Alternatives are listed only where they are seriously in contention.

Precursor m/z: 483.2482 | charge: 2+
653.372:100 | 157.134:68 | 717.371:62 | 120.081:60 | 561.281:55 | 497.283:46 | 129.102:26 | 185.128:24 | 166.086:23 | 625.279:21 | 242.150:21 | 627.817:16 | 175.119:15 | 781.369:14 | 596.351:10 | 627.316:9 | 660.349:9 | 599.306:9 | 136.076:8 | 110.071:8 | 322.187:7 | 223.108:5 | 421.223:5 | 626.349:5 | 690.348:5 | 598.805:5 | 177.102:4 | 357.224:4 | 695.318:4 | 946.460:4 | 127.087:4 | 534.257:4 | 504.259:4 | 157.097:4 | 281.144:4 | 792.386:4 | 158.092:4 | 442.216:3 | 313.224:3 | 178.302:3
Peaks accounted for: 175.12 -> y1, 421.22 -> y3, 625.28 -> y5, 781.37 -> y7, 185.13 -> b2, 242.15 -> b3, 158.09 -> y1-NH3, 357.22 -> y3-CH4SO, 504.26 -> y4-CH4SO, 561.28 -> y5-CH4SO, 660.35 -> y6-CH4SO, 717.37 -> y7-CH4SO, 157.13 -> a2
Top hit: ALGVGM[Oxidation]VM[Oxidation]R (confidence 99%)
Modifications: oxidation on M6 and oxidation on M8 | Molecular formula: C39H72N12O12S2 | Theoretical neutral mass: 964.4834 Da | Mass error: -1.6 ppm | Intensity explained: 44% | Bonds covered: 5 of 8 | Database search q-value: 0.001 | Precursor neutral mass: 964.482 Da | Stretches of unproven order: A1-L2, G5-M6, V7-M8

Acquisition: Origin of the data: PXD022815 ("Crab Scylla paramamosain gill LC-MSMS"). Species of origin: Scylla paramamosain. The protease here was trypsin. Recorded with HCD fragmentation (instrument: Orbitrap Fusion Lumos).